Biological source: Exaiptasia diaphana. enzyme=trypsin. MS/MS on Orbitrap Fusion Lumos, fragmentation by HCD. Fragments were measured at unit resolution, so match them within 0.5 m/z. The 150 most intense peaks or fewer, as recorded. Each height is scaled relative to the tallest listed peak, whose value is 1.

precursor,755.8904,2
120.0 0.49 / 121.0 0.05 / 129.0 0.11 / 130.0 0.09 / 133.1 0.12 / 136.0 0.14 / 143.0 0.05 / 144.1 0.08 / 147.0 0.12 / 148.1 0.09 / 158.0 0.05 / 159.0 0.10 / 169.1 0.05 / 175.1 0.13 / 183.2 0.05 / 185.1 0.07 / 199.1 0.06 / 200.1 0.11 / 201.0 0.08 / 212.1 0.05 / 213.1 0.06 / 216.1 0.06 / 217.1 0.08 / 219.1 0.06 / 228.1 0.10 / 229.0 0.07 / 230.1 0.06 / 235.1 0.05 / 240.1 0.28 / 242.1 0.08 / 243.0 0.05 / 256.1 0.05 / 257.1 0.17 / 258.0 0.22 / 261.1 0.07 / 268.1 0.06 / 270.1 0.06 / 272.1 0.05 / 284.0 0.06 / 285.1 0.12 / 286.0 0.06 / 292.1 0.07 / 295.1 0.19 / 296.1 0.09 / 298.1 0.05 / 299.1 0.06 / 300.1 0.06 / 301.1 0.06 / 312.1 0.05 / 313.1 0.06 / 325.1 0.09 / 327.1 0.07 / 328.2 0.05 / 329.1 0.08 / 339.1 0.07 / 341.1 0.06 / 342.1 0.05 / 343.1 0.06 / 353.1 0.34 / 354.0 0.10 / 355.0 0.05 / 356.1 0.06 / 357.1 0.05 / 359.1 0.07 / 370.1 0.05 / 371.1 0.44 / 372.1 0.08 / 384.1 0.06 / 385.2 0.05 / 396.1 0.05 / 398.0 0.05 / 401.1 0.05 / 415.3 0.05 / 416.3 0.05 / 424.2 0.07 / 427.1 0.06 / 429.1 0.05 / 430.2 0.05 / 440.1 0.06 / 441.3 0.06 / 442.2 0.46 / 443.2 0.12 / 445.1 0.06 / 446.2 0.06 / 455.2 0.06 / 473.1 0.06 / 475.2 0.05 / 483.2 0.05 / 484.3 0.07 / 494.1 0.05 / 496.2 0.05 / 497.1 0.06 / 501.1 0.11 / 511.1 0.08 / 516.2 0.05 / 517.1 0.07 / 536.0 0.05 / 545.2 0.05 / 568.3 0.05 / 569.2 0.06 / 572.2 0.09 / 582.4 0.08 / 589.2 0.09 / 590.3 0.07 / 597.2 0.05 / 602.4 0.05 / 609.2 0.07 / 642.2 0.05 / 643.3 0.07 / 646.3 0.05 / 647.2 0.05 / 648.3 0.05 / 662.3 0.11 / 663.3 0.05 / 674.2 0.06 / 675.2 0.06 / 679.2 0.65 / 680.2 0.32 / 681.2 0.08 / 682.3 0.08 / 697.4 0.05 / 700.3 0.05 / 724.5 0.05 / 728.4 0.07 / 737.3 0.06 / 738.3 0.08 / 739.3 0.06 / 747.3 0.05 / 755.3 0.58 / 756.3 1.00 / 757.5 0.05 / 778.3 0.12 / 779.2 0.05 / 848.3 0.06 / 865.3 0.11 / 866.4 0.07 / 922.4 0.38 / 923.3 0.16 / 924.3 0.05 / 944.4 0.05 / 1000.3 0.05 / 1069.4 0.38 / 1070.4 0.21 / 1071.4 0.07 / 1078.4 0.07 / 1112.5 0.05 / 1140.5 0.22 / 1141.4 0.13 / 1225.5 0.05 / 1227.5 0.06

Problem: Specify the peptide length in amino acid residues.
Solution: 14 amino acid residues.

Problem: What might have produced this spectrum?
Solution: [Acetyl]-AGSLAFGSVPPFYR
Confidence: very strong

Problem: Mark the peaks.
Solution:
m/z 120.0: imm. F
m/z 136.0: imm. Y
m/z 143.0: a2
m/z 158.0: y1-NH3
m/z 175.1: y1
m/z 258.0: b3
m/z 343.1: a4
m/z 353.1: b4-H2O
m/z 354.0: b4-H2O M+1
m/z 371.1: b4
m/z 372.1: b4 M+1
m/z 442.2: b5
m/z 443.2: b5 M+1
m/z 589.2: b6
m/z 646.3: b7
m/z 679.2: y5
m/z 680.2: y5 M+1
m/z 778.3: y6
m/z 779.2: y6 M+1
m/z 865.3: y7
m/z 866.4: y7 M+1
m/z 922.4: y8
m/z 923.3: y8 M+1
m/z 1069.4: y9
m/z 1070.4: y9 M+1
m/z 1140.5: y10
m/z 1141.4: y10 M+1

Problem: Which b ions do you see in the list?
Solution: b3, b4, b5, b6 and b7.

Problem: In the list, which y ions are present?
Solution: y1, y5, y6, y7, y8, y9 and y10.

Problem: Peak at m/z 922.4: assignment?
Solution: m/z 922.4 is y8: the last 8 residues (GSVPPFYR), charge 1+.